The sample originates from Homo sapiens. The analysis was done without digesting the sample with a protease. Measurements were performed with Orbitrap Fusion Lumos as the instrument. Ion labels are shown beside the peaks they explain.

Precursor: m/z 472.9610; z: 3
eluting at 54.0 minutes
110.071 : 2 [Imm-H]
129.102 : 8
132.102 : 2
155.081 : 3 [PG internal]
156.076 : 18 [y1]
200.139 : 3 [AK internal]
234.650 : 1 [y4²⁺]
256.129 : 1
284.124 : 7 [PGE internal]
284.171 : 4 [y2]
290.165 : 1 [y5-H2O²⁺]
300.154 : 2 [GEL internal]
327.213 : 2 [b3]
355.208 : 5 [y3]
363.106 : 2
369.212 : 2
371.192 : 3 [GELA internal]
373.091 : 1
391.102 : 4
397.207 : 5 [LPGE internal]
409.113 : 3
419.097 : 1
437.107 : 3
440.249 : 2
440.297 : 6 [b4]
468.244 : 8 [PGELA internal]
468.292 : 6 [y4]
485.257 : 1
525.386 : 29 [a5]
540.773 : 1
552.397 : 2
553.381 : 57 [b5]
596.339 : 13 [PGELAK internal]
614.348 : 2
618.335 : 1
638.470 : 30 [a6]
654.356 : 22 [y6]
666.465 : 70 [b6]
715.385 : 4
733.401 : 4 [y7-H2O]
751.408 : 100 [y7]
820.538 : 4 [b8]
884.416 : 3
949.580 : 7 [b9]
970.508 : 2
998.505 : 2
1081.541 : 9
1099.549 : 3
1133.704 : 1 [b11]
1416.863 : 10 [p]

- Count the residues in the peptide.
  Its length is 13 residues.

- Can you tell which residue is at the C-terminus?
  Histidine (H).

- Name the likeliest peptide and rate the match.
  AVRLLLPGELAKH
ID confidence: very high

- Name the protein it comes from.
  Histone H2B type 3-B (H2BC26, Q8N257), residues 98 to 110; the same sequence is also encoded elsewhere (other genes: 15).

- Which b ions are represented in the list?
  b3, b4, b5, b6, b8, b9 and b11.